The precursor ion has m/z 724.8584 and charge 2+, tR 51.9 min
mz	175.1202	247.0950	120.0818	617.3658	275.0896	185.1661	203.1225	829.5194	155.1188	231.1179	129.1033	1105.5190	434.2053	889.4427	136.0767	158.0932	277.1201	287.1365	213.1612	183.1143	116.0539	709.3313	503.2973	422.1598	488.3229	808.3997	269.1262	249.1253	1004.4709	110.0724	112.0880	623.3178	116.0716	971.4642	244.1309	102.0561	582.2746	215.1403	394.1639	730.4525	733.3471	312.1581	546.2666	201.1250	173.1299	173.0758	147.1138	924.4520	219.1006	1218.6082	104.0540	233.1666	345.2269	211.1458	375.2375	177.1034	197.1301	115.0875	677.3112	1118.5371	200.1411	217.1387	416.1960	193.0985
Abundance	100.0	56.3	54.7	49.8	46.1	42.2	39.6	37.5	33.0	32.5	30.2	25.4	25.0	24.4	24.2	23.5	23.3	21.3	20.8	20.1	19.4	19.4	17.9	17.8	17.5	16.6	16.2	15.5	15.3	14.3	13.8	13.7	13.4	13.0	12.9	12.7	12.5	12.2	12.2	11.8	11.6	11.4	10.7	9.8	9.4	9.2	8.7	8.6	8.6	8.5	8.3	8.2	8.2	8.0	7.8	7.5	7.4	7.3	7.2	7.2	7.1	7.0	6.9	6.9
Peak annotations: 175.1202 is y1; 203.1225 is a2; 231.1179 is b2; 1105.5190 is y11; 889.4427 is y9; 158.0932 is y1-NH3; 503.2973 is y5; 1004.4709 is y10; 112.0880 is R-NH3 immonium; 733.3471 is y7; 1218.6082 is y12; 104.0540 is M immonium
Likeliest peptide: VMITDGVDDVAASR
Confidence: high
Elemental formula: C59H101N17O23S | Intensity explained: 26% | Backbone bonds with an ion: 7 of 13 | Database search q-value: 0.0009 | Source protein: Iron-sulfur-binding reductase (MSMEI_0673, I7FE09) | Protein's organism: Mycolicibacterium smegmatis | Neutral mass: 1447.702 Da | Order taken from the database: V1-M2, G6-V7, V10-S13

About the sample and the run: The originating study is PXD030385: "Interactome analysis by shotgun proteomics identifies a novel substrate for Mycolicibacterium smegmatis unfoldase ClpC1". The sample comes from Mycolicibacterium smegmatis MC2 155. Experimental condition: strain: MC2155; treatment: anti-FLAG co-immunoprecipitation. Proteins were subjected to digestion with trypsin. Source instrument: Q Exactive.